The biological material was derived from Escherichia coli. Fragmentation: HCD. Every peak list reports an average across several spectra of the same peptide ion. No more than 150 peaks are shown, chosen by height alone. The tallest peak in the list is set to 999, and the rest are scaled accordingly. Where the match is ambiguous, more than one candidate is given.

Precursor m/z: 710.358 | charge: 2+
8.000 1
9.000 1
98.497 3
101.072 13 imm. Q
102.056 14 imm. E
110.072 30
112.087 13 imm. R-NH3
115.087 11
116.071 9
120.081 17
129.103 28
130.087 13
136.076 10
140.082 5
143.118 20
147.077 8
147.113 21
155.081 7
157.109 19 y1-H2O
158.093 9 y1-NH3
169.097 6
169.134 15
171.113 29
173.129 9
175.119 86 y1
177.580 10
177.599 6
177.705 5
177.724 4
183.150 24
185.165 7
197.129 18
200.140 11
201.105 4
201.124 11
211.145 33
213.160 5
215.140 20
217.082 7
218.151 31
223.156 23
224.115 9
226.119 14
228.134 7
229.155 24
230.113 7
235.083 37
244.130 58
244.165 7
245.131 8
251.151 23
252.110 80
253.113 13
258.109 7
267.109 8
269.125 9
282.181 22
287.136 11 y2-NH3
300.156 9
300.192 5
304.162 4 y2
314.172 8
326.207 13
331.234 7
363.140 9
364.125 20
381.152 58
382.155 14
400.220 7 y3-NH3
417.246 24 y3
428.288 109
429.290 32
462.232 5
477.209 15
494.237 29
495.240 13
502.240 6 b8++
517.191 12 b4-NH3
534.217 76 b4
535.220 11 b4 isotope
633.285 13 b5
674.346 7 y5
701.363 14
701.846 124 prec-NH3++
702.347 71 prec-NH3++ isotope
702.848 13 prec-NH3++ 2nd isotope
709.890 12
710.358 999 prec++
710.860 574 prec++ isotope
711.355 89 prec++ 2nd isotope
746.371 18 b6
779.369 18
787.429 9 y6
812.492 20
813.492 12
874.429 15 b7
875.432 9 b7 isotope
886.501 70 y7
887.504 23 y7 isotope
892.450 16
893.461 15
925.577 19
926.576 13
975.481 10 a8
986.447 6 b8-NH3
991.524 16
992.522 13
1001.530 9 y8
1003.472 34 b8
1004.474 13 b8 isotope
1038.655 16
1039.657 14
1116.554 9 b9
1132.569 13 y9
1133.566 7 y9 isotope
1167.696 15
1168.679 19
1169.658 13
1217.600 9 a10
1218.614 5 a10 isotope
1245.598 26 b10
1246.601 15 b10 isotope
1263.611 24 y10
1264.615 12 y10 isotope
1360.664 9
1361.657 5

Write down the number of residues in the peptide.
Its length is 11 residues.

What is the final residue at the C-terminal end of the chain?
Arginine, R.

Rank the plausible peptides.
RMMDVIQEIER 99%